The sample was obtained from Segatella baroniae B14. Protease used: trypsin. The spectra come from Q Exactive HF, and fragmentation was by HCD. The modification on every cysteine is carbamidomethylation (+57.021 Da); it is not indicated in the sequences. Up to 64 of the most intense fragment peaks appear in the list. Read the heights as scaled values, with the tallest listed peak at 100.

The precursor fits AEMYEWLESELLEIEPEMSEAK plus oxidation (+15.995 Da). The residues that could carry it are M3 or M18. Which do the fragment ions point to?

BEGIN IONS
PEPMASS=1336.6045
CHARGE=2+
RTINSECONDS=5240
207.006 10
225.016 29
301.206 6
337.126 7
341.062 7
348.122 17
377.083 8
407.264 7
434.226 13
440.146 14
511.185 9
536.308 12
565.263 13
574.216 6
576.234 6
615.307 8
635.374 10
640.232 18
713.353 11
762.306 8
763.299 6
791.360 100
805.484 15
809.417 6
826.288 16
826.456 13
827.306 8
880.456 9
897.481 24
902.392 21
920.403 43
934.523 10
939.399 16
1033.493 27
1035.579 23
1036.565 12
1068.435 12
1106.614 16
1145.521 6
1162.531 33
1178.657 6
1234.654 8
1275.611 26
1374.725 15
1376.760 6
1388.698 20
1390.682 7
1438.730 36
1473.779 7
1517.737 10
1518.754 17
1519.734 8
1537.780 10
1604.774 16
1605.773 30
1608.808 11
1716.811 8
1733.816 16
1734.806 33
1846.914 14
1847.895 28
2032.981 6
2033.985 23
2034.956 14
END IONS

Placement on M3 fits y7 at 791.360, y8 at 920.403 and y9 at 1033.493; placement on M18 does not. site: M3 | peptide: AEM[Oxidation]YEWLESELLEIEPEMSEAK.

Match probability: 0.99
Ion assignments: {"434.226": "y4", "565.263": "y5", "791.360": "y7", "920.403": "y8", "1033.493": "y9", "1162.531": "y10", "1275.611": "y11", "1388.698": "y12", "1517.737": "y13", "1604.774": "y14", "1733.816": "y15", "1846.914": "y16", "2032.981": "y17", "348.122": "b3", "511.185": "b4", "640.232": "b5", "939.399": "b7", "1068.435": "b8", "902.392": "y8-H2O", "576.234": "b5-CH4SO", "762.306": "b6-CH4SO", "1734.806": "b14-H2O", "440.146": "int EM[Oxidation]Y", "574.216": "int PEMSE", "1605.773": "y14 isotope"}